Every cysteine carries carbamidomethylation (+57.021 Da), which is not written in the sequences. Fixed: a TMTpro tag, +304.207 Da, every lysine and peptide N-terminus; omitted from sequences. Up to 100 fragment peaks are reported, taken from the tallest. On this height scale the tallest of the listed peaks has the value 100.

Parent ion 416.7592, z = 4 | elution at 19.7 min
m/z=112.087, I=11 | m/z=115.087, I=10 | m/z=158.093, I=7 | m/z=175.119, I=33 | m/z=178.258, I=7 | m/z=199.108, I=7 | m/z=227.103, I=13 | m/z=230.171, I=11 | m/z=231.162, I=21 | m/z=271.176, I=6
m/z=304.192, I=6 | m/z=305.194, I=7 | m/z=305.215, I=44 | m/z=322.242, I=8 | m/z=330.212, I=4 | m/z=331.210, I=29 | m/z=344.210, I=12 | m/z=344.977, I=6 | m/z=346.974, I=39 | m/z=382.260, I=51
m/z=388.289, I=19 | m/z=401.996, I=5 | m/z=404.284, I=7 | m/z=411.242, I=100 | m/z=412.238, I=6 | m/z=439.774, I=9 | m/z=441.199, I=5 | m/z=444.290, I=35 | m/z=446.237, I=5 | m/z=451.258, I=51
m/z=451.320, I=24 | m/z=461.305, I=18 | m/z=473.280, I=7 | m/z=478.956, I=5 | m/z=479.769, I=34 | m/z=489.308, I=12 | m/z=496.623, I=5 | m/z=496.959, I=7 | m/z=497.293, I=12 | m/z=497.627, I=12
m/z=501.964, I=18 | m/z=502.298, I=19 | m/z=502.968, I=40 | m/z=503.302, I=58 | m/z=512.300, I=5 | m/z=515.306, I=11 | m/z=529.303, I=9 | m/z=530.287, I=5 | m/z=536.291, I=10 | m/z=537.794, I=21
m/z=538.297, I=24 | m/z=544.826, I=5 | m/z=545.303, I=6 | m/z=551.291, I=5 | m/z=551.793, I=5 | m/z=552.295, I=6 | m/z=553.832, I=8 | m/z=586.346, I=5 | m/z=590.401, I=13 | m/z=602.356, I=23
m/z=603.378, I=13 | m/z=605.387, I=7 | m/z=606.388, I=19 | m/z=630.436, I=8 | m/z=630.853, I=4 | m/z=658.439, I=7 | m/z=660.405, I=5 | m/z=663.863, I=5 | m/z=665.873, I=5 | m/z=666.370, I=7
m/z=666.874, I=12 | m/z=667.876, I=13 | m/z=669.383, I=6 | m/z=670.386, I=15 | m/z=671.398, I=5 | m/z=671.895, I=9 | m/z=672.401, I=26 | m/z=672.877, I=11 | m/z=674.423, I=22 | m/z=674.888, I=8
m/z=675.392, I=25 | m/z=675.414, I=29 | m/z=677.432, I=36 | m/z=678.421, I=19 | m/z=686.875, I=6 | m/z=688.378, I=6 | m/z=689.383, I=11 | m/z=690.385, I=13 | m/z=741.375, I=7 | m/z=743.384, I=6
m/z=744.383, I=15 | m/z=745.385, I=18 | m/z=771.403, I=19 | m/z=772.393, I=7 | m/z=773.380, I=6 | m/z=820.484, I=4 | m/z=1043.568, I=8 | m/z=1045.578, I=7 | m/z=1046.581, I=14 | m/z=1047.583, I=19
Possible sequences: {"RPEVDGVRK": "99%"}
PTMs: only the fixed ones | Mass error: +3.0 ppm | Matched intensity: 23% | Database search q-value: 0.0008 | From protein: Putative hydrolase DDAH2 (Ddah2, Q99LD8) | Protein positions: 97-105 | Species: Mus musculus | Observed mass: 1663.008 Da
Peak identities: 451.320 -> y1 | 382.260 -> y4++ | 439.774 -> y5++ | 489.308 -> y6++ | 553.832 -> y7++ | 602.356 -> y8++ | 231.162 -> b1++ | 344.210 -> b3++ | 451.258 -> b5++ | 479.769 -> b6++ | 529.303 -> b7++ | 590.401 -> y2-NH3 | 544.826 -> y7-H2O++ | 271.176 -> b2-NH3++ | 670.386 -> b3-NH3 | 112.087 -> R-NH3 immonium | 305.215 -> tag ion

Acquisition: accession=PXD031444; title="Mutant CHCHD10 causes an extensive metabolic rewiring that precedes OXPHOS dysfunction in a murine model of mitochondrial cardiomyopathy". Taxon: Mus musculus. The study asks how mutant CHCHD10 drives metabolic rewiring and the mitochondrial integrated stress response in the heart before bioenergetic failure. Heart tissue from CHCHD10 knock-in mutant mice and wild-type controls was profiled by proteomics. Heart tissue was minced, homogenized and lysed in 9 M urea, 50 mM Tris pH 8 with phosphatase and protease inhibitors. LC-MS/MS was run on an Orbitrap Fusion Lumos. Sample conditions: material: heart. Proteins were cut into peptides with trypsin. Recorded with HCD fragmentation (instrument: Orbitrap Fusion Lumos).